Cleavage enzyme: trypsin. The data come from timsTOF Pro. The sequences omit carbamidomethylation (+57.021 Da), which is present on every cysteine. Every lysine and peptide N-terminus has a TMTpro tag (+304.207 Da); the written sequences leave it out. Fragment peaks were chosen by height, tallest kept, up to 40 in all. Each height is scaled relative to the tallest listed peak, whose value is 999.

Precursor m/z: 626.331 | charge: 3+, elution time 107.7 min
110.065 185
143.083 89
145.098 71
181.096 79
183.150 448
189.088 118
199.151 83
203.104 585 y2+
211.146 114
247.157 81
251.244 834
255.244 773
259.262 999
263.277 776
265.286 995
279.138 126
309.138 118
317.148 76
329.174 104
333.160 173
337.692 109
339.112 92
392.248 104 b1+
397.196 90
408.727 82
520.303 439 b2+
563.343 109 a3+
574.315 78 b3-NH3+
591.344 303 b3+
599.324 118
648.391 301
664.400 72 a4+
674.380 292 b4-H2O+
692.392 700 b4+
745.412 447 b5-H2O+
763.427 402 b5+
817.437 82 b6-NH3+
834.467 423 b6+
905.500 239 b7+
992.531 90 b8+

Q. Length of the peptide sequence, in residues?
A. Length: 16 residues.

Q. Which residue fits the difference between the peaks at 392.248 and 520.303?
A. They sit 128.055 apart, and that matches glutamine (Q) (residue mass 128.059).

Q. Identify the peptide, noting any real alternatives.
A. SQATAAASETEPLLPS
Certainty: 99%